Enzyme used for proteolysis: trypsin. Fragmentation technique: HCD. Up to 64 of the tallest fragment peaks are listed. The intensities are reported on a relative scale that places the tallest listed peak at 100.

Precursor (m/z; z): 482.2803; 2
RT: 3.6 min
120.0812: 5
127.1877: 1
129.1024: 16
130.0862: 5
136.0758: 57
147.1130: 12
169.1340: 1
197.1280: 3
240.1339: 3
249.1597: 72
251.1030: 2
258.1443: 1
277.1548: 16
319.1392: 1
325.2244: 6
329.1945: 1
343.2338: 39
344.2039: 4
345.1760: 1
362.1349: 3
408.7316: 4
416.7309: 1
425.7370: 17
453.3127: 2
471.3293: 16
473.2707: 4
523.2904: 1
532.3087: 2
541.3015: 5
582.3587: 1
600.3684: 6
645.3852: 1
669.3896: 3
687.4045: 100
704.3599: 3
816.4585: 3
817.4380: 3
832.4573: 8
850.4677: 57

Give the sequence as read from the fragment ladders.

Converting the precursor at m/z 482.2803 (2+) to neutral mass gives 962.546 Da.

y series | from C-terminus | start H2O + H+ (19.018):
y1 147.1130: +128.0952 = K
y3 343.2338: +196.1208 = a mass that would fit P + V
y4 471.3293: +128.0955 = K
y5 600.3684: +129.0391 = E
y6 687.4045: +87.0361 = S
y7 850.4677: +163.0632 = Y
Last y ion to whole peptide (MH+): 113.09 = L/I

The b series goes from the N-terminus, and its starting value is a proton (1.007):
b2 277.1548: +276.1475 = a mass that would fit L/I + Y
b? 817.4380: +540.2832 = a stretch that the mass alone does not identify
Interval from the last b ion to the full peptide (MH+ less H2O): 128.10 = K

Result: LYSEK[196.1208 Da]K, incomplete where a mass is shown. L is written for L/I.

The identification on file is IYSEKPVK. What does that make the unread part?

196.1208 Da is PV, whose residues add up to 196.121.
Peptide mass: 962.544 Da (calculated).

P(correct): 99%
Fragment annotation: 147.1130 [y1], 343.2338 [y3], 471.3293 [y4], 600.3684 [y5], 687.4045 [y6], 344.2039 [y6^2+], 850.4677 [y7], 425.7370 [y7^2+], 277.1548 [b2], 817.4380 [b7], 129.1024 [y1-H2O], 130.0862 [y1-NH3], 325.2244 [y3-H2O], 582.3587 [y5-H2O], 669.3896 [y6-H2O], 832.4573 [y7-H2O], 416.7309 [y7-H2O^2+], 249.1597 [a2], 473.2707 [precursor-H2O^2+], 169.1340 [PV-CO internal], 197.1280 [PV internal], 240.1339 [EK-H2O internal], 251.1030 [YS internal], 258.1443 [EK internal], 345.1760 [SEK internal], 136.0758 [imm(Y)]